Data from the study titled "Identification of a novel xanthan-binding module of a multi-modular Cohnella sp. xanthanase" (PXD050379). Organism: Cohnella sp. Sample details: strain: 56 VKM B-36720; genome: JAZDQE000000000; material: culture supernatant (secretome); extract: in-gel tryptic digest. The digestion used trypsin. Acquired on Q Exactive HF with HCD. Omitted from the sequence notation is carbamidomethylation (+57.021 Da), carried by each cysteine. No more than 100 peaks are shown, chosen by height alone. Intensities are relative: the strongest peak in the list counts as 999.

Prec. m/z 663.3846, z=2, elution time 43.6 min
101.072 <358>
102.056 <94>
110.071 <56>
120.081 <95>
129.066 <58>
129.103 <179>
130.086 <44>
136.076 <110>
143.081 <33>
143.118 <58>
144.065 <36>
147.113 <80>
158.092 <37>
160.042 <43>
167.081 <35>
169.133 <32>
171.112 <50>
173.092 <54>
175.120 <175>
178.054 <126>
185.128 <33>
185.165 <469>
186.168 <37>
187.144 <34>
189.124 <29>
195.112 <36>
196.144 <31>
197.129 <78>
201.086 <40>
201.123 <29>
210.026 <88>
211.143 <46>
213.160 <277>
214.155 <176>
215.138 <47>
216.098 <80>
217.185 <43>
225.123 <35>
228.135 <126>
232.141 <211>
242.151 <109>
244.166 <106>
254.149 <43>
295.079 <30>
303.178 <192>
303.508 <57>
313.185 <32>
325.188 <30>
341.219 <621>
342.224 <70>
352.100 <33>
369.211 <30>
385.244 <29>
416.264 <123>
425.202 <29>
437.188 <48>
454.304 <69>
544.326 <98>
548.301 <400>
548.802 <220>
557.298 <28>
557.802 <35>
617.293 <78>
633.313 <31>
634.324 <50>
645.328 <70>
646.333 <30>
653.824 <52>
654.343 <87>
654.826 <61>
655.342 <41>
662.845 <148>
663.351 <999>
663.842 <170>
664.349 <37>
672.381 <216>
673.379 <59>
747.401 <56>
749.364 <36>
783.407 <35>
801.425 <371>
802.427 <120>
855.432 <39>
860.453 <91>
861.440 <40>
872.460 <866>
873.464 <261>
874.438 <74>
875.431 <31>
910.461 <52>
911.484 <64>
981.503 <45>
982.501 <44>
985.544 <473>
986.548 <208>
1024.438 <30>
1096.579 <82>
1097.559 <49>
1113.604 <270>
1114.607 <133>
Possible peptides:
#1 LVQIAEQQLAGR	99%
Modified residues: none; Monoisotopic mass: 1324.7463 Da; Bonds covered: 10 of 11; Neutral mass: 1324.755 Da
Peak identities:
m/z 101.07: immonium Q
m/z 102.06: immonium E
m/z 129.07: internal AG
m/z 158.09: y_1-17
m/z 173.09: internal AE-28
m/z 175.12: y_1
m/z 185.13: internal IA
m/z 185.17: a_2
m/z 186.17: a_2 iso1
m/z 201.09: internal AE
m/z 213.16: b_2
m/z 214.16: internal QI-28
m/z 228.14: internal VQ
m/z 232.14: y_2
m/z 242.15: internal QI
m/z 303.18: y_3
m/z 313.19: internal QIA
m/z 341.22: b_3
m/z 342.22: b_3 iso1
m/z 416.26: y_4
m/z 454.30: b_4
m/z 544.33: y_5
m/z 548.30: y_10-18(2+)
m/z 548.80: y_10-18(2+) iso1
m/z 672.38: y_6
m/z 673.38: y_6 iso1
m/z 783.41: y_7-18
m/z 801.43: y_7
m/z 802.43: y_7 iso1
m/z 855.43: y_8-17
m/z 872.46: y_8
m/z 873.46: y_8 iso1
m/z 985.54: y_9
m/z 986.55: y_9 iso1
m/z 1096.58: y_10-17
m/z 1113.60: y_10
m/z 1114.61: y_10 iso1